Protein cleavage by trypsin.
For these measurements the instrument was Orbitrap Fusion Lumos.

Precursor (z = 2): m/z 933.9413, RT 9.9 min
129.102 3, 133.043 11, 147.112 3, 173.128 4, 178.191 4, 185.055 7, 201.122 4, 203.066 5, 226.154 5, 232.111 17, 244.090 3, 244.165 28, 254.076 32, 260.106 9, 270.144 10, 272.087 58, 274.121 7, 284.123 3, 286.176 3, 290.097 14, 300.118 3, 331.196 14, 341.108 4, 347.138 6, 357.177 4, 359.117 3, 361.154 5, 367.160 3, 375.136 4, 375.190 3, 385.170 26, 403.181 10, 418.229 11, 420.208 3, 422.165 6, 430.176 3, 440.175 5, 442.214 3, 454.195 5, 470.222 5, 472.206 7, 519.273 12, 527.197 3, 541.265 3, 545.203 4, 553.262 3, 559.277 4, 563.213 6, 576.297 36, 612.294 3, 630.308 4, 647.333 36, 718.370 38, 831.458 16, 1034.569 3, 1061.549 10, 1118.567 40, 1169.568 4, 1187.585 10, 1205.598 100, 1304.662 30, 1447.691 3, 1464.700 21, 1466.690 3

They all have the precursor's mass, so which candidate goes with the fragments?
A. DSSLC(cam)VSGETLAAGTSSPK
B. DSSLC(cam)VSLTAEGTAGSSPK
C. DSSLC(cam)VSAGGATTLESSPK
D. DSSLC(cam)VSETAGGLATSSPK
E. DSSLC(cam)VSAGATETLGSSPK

A, which is DSSLC(cam)VSGETLAAGTSSPK.

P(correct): 99%
Annotated peaks:
m/z 1205.598: y13
m/z 272.087: b3-H2O
m/z 1118.567: y12
m/z 718.370: y8
m/z 647.333: y7
m/z 576.297: y6
m/z 1304.662: y14
m/z 244.165: y2
m/z 385.170: b4-H2O
m/z 1464.700: y15
m/z 232.111: internal C(cam)V-CO
m/z 831.458: y9
m/z 331.196: y3
m/z 290.097: b3
m/z 519.273: y5
m/z 418.229: y4
m/z 133.043: imm C(cam)
m/z 403.181: b4
m/z 1187.585: y13-H2O
m/z 1061.549: y11
m/z 260.106: internal C(cam)V
m/z 185.055: b2-H2O
m/z 274.121: internal LC(cam)
m/z 347.138: internal C(cam)VS
m/z 563.213: b5
m/z 361.154: internal SLC(cam)
m/z 226.154: y2-H2O
m/z 203.066: b2
m/z 545.203: b5-H2O
m/z 630.308: y7-NH3
m/z 201.122: internal SL
m/z 173.128: internal SL-CO
m/z 129.102: y1-H2O
m/z 147.112: y1
m/z 286.176: internal TLA